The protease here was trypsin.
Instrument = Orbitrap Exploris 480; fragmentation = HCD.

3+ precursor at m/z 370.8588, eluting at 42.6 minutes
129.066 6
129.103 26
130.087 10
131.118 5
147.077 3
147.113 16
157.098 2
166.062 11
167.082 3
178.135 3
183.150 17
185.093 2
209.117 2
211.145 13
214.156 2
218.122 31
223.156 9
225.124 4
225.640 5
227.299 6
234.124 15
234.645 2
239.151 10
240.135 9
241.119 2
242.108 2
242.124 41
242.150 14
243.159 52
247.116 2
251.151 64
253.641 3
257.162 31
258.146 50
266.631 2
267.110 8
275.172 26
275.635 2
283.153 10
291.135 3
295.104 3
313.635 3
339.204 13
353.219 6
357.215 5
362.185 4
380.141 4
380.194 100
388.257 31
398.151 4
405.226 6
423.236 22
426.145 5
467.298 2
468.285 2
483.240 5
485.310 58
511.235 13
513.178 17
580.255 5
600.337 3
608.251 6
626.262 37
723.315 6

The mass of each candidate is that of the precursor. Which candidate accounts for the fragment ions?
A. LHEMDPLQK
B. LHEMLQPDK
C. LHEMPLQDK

Best fit: A
Number of matched b and y ions: 12 for A, 5 for B and 5 for C.

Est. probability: 99%
Fragment annotation:
129.10	y1-18
130.09	y1-17
147.11	y1
183.15	int PL-28
211.15	int PL
214.16	int LQ-28
223.16	a2
234.65	y4-17^2+
242.15	int LQ
243.16	y4^2+
247.12	b4-18^2+
251.15	b2
257.16	y2-18
258.15	y2-17
267.11	int HE
275.17	y2
313.64	b5^2+
339.20	int PLQ
362.19	b3-18
380.14	int HEM-18
380.19	b3
388.26	y3
398.15	int HEM
467.30	y4-18
468.29	y4-17
483.24	a4
485.31	y4
511.24	b4
513.18	int HEMD
600.34	y5
608.25	b5-18
626.26	b5
723.32	b6